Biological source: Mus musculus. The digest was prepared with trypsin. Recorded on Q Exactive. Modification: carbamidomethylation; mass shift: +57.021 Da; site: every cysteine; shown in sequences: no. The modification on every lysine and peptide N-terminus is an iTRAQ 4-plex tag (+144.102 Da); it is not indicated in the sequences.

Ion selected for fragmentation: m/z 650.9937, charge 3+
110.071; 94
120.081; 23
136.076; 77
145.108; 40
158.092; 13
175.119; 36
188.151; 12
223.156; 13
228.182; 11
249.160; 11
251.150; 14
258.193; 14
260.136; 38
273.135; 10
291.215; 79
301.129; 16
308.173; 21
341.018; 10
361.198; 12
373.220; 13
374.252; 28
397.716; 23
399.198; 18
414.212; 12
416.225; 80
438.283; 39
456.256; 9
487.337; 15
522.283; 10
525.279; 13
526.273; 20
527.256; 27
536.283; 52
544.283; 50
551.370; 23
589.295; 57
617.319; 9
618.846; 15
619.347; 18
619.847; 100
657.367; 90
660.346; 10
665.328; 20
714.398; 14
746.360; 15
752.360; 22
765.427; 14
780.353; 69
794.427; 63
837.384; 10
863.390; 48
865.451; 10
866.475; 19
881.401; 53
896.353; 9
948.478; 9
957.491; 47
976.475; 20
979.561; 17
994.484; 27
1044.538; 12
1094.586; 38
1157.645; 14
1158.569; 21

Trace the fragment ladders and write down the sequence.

Precursor: m/z 650.9937; charge: 3+; neutral mass: 1949.959 Da.

y ladder, starting at 19.018 for water plus a proton, read from the C-terminus:
y1 175.119: +156.101 = R
y(n) 416.225: +241.106 = an unassigned stretch
y(n) 544.283: +128.058 = Q
y(n) 657.367: +113.084 = L/I
y(n) 794.427: +137.060 = H
y(n) 957.491: +163.064 = Y
MH+ minus the last y ion: 993.48 = an unassigned stretch

Take a proton (1.007) as the start and read the b series from the N-terminus:
b1 308.173: +307.166 = Y with the terminal +144.10
b3 536.283: +228.110 = a gap that may be D + L/I, or E + V, or M + P (this step gives no order)
b4 665.328: +129.045 = E
b5 780.353: +115.025 = D
b6 881.401: +101.048 = T
b7 994.484: +113.083 = L/I

What the steps support is Y[228.110]EDTLYHLQ[241.106]R; they leave the rest open. Leu and Ile weigh the same, so both are written L.

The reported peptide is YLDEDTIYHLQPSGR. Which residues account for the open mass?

The gap of 228.110 is LD, calculated 228.111.
The gap of 241.106 is PSG, calculated 241.106.
Whole peptide: calculated 1949.960 Da, measured 1949.959.

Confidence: almost certain, 99%
Fragment ions: 110.07 -> immonium H | 657.37 -> y6 | 416.23 -> y4 | 136.08 -> immonium Y | 780.35 -> b5 | 794.43 -> y7 | 881.40 -> b6 | 536.28 -> b3 | 544.28 -> y5 | 863.39 -> b6-18 | 957.49 -> y8 | 145.11 -> intact tag | 175.12 -> y1 | 527.26 -> y5-17 | 994.48 -> b7 | 397.72 -> y7(2+) | 752.36 -> a5 | 308.17 -> b1 | 976.48 -> b7-18 | 665.33 -> b4 | 526.27 -> y5-18 | 399.20 -> y4-17 | 301.13 -> YH internal | 251.15 -> HL internal | 158.09 -> y1-17 | 223.16 -> HL-28 internal | 414.21 -> IYH internal | 273.14 -> YH-28 internal